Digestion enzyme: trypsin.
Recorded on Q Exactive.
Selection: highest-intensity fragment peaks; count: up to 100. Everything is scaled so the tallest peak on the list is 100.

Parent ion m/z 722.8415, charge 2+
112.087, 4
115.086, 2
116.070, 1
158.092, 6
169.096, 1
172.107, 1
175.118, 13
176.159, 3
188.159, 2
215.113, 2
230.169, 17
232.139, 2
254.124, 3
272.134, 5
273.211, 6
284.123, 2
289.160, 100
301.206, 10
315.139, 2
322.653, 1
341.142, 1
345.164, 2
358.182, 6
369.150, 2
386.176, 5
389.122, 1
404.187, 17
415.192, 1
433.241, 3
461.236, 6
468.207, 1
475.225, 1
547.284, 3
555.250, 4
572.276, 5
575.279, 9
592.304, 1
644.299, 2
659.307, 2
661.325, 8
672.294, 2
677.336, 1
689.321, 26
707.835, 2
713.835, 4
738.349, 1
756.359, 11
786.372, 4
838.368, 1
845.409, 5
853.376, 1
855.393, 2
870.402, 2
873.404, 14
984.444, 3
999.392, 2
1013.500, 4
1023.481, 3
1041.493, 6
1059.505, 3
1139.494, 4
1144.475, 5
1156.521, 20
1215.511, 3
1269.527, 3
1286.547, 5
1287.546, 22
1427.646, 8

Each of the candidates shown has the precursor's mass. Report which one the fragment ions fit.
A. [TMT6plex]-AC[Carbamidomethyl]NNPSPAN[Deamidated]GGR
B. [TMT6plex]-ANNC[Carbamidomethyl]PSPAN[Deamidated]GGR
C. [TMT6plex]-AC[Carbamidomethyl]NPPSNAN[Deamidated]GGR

A - [TMT6plex]-AC[Carbamidomethyl]NNPSPAN[Deamidated]GGR. The number of matched b and y ions is 19 for A, 15 for B and 13 for C.

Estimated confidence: confident
Fragment matches: Imm-R-NH3 at 112.09, y1-NH3 at 158.09, internal PA at 169.10, y1 at 175.12, y2-NH3 at 215.11, intact tag at 230.17, y2 at 232.14, y3-NH3 at 272.13, a1 at 273.21, internal PAN[Deamidated] at 284.12, y3 at 289.16, b1 at 301.21, internal PAN[Deamidated]G at 341.14, y4-H2O at 386.18, internal C[Carbamidomethyl]NN at 389.12, y4 at 404.19, a2 at 433.24, b2 at 461.24, internal PSPAN[Deamidated] at 468.21, y5 at 475.23, a3 at 547.28, y6-NH3 at 555.25, y6 at 572.28, b3 at 575.28, y7 at 659.31, a4 at 661.33, b4-NH3 at 672.29, b4 at 689.32, precursor-H2O++ at 713.84, y8-H2O at 738.35, y8 at 756.36, b5 at 786.37, a6 at 845.41, y9-NH3 at 853.38, b6-H2O at 855.39, y9 at 870.40, b6 at 873.40, y10 at 984.44, a8 at 1013.50, b8-H2O at 1023.48, b8 at 1041.49, b9-NH3 at 1139.49, y11 at 1144.48, b9 at 1156.52